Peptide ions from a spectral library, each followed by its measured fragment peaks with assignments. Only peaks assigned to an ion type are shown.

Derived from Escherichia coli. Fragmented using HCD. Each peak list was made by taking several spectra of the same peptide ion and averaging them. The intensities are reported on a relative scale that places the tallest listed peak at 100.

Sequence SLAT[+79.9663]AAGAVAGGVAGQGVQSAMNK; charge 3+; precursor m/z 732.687
173.128 100 a2
201.123 70 b2
244.129 24 y2-NH3
261.155 36 y2
272.160 28 b3
355.198 19 b4-H3PO4
375.169 33 y3-NH3
392.196 30 y3
426.234 24 b5-H3PO4
463.232 18 y4
550.265 48 y5
625.328 19 b8-H3PO4
678.323 41 y6
834.413 77 y8
1019.493 91 y10
1090.530 78 y11
1303.642 29 y14
Match confidence: 0.98